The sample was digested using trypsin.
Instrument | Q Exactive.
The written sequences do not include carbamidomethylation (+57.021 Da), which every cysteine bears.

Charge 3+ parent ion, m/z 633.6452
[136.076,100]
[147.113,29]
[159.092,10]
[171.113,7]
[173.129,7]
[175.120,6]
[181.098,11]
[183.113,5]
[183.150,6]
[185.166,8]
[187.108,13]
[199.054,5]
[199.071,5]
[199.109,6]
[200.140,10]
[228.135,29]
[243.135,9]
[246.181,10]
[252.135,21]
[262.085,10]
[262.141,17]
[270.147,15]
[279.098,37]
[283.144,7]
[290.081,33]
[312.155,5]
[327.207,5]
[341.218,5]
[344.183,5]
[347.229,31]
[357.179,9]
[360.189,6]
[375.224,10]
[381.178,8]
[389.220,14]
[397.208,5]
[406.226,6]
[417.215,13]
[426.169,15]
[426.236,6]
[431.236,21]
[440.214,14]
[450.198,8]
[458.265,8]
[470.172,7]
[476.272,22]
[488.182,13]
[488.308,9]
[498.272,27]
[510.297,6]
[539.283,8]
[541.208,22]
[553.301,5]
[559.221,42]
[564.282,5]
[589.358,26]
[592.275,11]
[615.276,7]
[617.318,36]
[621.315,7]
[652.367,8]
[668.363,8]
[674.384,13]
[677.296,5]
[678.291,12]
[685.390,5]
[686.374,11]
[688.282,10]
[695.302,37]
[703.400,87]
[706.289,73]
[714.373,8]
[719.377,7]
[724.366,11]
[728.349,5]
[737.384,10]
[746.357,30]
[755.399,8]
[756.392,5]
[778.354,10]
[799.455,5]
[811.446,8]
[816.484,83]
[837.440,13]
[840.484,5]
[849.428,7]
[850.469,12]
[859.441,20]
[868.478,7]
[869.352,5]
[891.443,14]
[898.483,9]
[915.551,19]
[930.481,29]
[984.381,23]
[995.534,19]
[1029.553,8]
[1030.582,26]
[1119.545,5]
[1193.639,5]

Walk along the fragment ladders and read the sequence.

From precursor m/z 633.6452 and charge 3+, the neutral mass comes to 1897.914 Da.

In the y series, reading runs from the C-terminus and begins at water plus a proton (19.018):
y1 147.113: +128.095 = K
y2 246.181: +99.068 = V
y3 347.229: +101.048 = T
y4 476.272: +129.043 = E
y5 589.358: +113.086 = L/I
y6 703.400: +114.042 = N
y7 816.484: +113.084 = L/I
y8 915.551: +99.067 = V
y9 1030.582: +115.031 = D
y10 1193.639: +163.057 = Y
Step from the final y ion to the whole peptide (MH+): 705.28 = residues not identified by this step

The b series is read from the N-terminus and starts from a proton (1.007):
b2 290.081: +289.074 = a gap that fits C(+57.02) + E (order open)
b4 488.182: +198.101 = a gap that fits P + T (order open)
b5 559.221: +71.039 = A
b6 706.289: +147.068 = F
b7 869.352: +163.063 = Y
b8 984.381: +115.029 = D

The steps fix [289.074][198.101]AFYDVLNLETVK, where a mass stands for residues that they leave open. Each L may be isoleucine.

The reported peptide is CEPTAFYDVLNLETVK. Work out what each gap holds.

Gap 289.074 -> C(+57.02)E (289.073)
Gap 198.101 -> PT (198.100)
The whole peptide comes to 1897.913 Da, against 1897.914 measured.

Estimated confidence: near certain, 99%
Fragment annotation:
| m/z | ion |
|---|---|
| 147.113 | y1 |
| 246.181 | y2 |
| 347.229 | y3 |
| 476.272 | y4 |
| 589.358 | y5 |
| 703.400 | y6 |
| 816.484 | y7 |
| 915.551 | y8 |
| 1030.582 | y9 |
| 1193.639 | y10 |
| 290.081 | b2 |
| 488.182 | b4 |
| 559.221 | b5 |
| 706.289 | b6 |
| 869.352 | b7 |
| 984.381 | b8 |
| 458.265 | y4-H2O |
| 685.390 | y6-H2O |
| 686.374 | y6-NH3 |
| 799.455 | y7-NH3 |
| 470.172 | b4-H2O |
| 541.208 | b5-H2O |
| 688.282 | b6-H2O |
| 262.085 | a2 |
| 678.291 | a6 |
| 171.113 | internal PT-CO |
| 181.098 | internal PT-H2O |
| 199.109 | internal PT |
| 200.140 | internal LN-CO |
| 228.135 | internal LN |
| 243.135 | internal LE |
| 252.135 | internal PTA-H2O |
| 270.147 | internal PTA |
| 279.098 | internal YD |
| 341.218 | internal LNL |
| 344.183 | internal LET |
| 357.179 | internal NLE |
| 417.215 | internal PTAF |
| 426.169 | internal FYD |
| 695.302 | internal PTAFYD |
| 136.076 | imm Y |